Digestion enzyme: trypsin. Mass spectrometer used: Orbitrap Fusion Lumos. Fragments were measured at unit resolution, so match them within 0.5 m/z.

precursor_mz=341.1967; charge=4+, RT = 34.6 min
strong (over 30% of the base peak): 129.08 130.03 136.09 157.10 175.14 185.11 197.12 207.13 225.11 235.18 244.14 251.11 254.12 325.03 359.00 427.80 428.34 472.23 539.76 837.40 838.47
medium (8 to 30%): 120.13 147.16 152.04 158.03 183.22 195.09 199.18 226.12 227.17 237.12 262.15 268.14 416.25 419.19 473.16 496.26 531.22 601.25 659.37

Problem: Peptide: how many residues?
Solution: 12 residues long.

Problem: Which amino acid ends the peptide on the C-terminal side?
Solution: Arginine, written R.

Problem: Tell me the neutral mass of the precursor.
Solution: M = (m/z − 1.00728) × 4 = 1360.758 Da.

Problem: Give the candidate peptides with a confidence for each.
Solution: ALVSHPREPLSR
Confidence: almost certain

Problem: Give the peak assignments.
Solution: 157.10 a2 or y1-H2O, 175.14 y1, 185.11 b2, 262.15 y2, 427.80 y7++, 472.23 y4, 496.26 y8++, 539.76 y9++, 601.25 y5

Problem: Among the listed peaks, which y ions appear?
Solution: y1, y2, y4, y5, y7, y8 and y9.

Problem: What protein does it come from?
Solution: DNA-binding dual transcriptional regulator OmpR (ompR, P0AA18), residues 171 to 182.

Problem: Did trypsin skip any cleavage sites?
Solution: n = 1; after R7.